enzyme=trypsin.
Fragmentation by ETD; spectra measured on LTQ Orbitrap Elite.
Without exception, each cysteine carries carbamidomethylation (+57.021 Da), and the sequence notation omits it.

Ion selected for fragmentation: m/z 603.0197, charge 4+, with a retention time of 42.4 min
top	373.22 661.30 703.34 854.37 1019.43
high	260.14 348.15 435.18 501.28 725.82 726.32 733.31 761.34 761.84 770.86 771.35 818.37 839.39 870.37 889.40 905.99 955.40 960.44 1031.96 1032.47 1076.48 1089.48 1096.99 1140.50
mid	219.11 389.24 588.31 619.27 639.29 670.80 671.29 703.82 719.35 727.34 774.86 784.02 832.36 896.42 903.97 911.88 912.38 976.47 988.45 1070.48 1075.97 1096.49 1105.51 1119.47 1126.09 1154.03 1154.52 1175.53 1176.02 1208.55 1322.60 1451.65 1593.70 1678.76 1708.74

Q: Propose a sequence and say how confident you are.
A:
  SNESSPNHSLHNEAADDSQLEK [99%]

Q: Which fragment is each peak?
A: 219.11 (c2); 260.14 (z2); 348.15 (c3); 373.22 (z3); 389.24 (y3); 435.18 (c4); 501.28 (z4); 588.31 (z5); 619.27 (c6); 661.30 (c12²⁺); 670.80 (z12²⁺); 703.34 (z6); 725.82 (c13²⁺); 726.32 (c13²⁺ iso1); 727.34 (z13²⁺); 733.31 (c7); 761.34 (c14²⁺); 761.84 (c14²⁺ iso1); 770.86 (z14²⁺); 771.35 (z14²⁺ iso1); 818.37 (z7); 839.39 (z15²⁺); 854.37 (c16²⁺); 870.37 (c8); 889.40 (z8); 911.88 (c17²⁺); 912.38 (c17²⁺ iso1); 955.40 (c18²⁺); 960.44 (z9); 976.47 (y9); 988.45 (z18²⁺); 1019.43 (c19²⁺); 1031.96 (z19²⁺); 1032.47 (z19²⁺ iso1); 1070.48 (c10); 1075.97 (c20²⁺); 1076.48 (c20²⁺ iso1); 1089.48 (z10); 1096.49 (z20²⁺); 1096.99 (z20²⁺ iso1); 1105.51 (y10); 1140.50 (c21²⁺); 1678.76 (z15+H)

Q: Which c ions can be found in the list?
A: c2, c3, c4, c6, c7, c8, c10, c12, c13, c14, c16, c17, c18, c19, c20 and c21.